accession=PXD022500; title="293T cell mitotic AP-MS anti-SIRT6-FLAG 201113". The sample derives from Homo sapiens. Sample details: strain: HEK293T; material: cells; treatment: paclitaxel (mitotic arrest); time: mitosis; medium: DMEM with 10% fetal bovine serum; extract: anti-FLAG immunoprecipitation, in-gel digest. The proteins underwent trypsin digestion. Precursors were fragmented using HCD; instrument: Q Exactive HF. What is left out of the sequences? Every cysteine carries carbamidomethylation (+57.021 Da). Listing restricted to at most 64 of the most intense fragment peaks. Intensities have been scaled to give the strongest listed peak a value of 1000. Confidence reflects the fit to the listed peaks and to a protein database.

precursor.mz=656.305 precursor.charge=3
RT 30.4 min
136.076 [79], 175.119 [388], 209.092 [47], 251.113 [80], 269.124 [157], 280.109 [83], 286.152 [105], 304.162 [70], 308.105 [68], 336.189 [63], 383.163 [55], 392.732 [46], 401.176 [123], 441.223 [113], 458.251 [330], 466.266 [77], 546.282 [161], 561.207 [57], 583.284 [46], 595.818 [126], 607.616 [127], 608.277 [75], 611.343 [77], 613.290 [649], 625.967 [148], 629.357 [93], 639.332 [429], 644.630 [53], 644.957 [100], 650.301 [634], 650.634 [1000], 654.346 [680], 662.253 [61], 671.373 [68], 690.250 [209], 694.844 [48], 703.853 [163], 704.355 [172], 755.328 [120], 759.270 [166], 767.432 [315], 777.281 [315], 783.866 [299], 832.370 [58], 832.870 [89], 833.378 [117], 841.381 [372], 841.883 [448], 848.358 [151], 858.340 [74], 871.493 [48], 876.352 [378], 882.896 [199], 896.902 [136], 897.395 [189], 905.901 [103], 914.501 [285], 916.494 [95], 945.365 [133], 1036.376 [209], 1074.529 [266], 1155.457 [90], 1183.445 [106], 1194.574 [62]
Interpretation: ERDCESVCFIGRPWR, probability 99%
Modified residues: only the fixed ones
Chemical formula: C83H127N27O25S2
Calculated mass: 1965.8938 Da
Explained intensity: 85%
Bonds covered: 12 of 14
Organism: Homo sapiens
Measured neutral mass: 1965.893 Da
Residues the ladder does not order: G11-R12, P13-W14
Ion assignments:
  175.119 y1 +R
  458.251 y3 +PW
  671.373 y5 +GR
  336.189 y5²⁺
  392.732 y6²⁺ +I
  466.266 y7²⁺ +F
  546.282 y8²⁺ +C
  595.818 y9²⁺ +V
  639.332 y10²⁺ +S
  703.853 y11²⁺ +E
  783.866 y12²⁺ +C
  841.381 y13²⁺ +D
  613.290 y14³⁺ +R
  286.152 b2 +ER
  401.176 b3 +D
  561.207 b4 +C
  690.250 b5 +E
  777.281 b6 +S
  876.352 b7 +V
  1036.376 b8 +C
  1183.445 b9 +F
  755.328 b12²⁺ +IGR
  896.902 b14²⁺ +PW
  441.223 y3-NH3
  654.346 y5-NH3
  767.432 y6-NH3
  914.501 y7-NH3
  1074.529 y8-NH3
  694.844 y11-H2O²⁺
  832.370 y13-H2O²⁺
  832.870 y13-NH3²⁺
  269.124 b2-NH3
  383.163 b3-H2O
  759.270 b6-H2O
  858.340 b7-H2O
  662.253 a5
  848.358 a7
  1155.457 a9
  650.301 prec-H2O³⁺
  650.634 prec-NH3³⁺
  280.109 int CF-CO
  308.105 int CF
  704.355 y11²⁺ isotope
  833.378 y13-NH3²⁺ isotope
  841.883 y13²⁺ isotope